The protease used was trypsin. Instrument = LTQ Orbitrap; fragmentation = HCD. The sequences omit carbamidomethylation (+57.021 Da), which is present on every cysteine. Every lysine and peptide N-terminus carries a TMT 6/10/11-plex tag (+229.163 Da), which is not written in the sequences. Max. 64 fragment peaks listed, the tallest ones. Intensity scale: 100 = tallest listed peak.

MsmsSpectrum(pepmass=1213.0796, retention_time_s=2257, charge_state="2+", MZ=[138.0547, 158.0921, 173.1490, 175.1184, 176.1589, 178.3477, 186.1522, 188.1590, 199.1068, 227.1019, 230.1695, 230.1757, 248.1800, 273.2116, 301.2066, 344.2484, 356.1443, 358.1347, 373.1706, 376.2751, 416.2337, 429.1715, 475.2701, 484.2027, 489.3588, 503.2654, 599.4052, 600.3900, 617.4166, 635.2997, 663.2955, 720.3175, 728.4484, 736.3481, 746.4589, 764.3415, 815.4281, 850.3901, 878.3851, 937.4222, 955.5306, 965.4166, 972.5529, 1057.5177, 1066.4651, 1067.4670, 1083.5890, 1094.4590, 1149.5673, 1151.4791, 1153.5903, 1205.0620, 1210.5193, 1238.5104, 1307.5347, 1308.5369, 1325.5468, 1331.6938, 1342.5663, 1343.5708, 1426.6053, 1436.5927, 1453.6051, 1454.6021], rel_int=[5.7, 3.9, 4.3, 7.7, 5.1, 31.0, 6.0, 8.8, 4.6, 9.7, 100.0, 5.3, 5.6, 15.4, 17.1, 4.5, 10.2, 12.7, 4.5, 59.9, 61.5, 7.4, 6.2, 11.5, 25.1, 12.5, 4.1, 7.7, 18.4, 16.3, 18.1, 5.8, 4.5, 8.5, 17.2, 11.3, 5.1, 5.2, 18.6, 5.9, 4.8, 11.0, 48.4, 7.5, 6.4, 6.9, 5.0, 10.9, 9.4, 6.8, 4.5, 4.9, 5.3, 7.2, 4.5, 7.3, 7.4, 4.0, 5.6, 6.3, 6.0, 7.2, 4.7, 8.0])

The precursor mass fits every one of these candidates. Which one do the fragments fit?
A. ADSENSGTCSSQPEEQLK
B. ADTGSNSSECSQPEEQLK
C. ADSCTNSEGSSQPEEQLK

C, ADSCTNSEGSSQPEEQLK. Tally of matched b and y ions: 12 for A, 10 for B and 18 for C.

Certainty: 99%
Ion assignments:
199.11 → internal PE-CO
227.10 → internal PE
230.17 → intact tag
273.21 → a1
301.21 → b1
356.14 → internal PEE
376.28 → y1
416.23 → b2
475.27 → a3
484.20 → internal QPEE
489.36 → y2
503.27 → b3
599.41 → y3-H2O
600.39 → y3-NH3
617.42 → y3
635.30 → a4
663.30 → b4
728.45 → y4-H2O
736.35 → a5
746.46 → y4
764.34 → b5
850.39 → a6
878.39 → b6
937.42 → a7
955.53 → y6-NH3
965.42 → b7
972.55 → y6
1066.47 → a8
1067.47 → a8 M+1
1083.59 → y7-NH3
1094.46 → b8
1151.48 → b9
1210.52 → a10
1238.51 → b10
1307.53 → b11-H2O
1325.55 → b11
1331.69 → y10
1453.61 → b12
1454.60 → b12 M+1